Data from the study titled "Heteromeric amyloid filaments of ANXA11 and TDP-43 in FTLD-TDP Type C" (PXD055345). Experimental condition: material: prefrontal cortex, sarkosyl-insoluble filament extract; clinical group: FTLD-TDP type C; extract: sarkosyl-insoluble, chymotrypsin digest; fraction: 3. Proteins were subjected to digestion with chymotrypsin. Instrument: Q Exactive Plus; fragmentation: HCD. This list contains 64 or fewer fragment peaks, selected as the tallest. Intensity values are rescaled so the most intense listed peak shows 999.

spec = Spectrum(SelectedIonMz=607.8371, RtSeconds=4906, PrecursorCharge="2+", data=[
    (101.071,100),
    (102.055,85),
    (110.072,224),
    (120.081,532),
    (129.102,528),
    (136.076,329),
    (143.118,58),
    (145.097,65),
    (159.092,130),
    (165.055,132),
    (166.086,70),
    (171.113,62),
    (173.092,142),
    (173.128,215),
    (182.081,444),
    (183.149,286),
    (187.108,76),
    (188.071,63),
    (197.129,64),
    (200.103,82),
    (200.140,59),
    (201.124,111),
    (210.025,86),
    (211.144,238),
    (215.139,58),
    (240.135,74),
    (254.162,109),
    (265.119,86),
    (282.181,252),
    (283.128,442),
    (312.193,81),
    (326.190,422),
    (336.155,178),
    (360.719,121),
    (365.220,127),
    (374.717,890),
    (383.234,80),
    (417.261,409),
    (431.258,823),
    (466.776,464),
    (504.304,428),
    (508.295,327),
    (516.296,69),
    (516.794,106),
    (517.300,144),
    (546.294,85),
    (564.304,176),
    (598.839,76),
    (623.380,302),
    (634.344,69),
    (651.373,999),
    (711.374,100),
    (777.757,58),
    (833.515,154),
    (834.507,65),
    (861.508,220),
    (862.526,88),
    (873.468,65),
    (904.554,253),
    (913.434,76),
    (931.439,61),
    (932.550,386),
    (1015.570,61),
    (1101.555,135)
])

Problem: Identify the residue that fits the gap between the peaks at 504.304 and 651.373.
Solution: Between the peaks lies a gap of 147.069, matching phenylalanine (F), for which the residue mass is 147.068.

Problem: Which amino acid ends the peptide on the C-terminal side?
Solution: Tyrosine [Y].

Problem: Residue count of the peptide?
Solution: Peptide length = 10 residues.

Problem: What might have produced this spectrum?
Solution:
1. PRIHFPLATY: high, 99%

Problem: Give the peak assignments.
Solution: b5 at 651.373, b6 2+ at 374.717, b7 2+ at 431.258, Imm-F at 120.081, b8 2+ at 466.776, y1 at 182.081, y2 at 283.128, b4 at 504.304, b5 2+ at 326.190, b8 at 932.550, Imm-Y at 136.076, b9-H2O 2+ at 508.295, a5 at 623.380, internal-PL-CO at 183.149, a8 at 904.554, internal-PLA at 282.181, internal-PL at 211.144, Imm-H at 110.072, b7 at 861.508, y3-H2O at 336.155, y5 at 564.304, a7 at 833.515, b9 2+ at 517.300, internal-AT at 173.092, b2 at 254.162, y6 at 711.374, y2-H2O at 265.119, y5-H2O at 546.294, b5-NH3 at 634.344, internal-AT-CO at 145.097

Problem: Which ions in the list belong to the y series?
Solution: y1, y2, y5 and y6.

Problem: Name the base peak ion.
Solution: It is b5 at m/z 651.373: the first 5 residues (PRIHF), charge 1+.

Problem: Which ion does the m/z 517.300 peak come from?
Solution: m/z 517.300: b9 2+, the first 9 residues (PRIHFPLAT), charge 2+.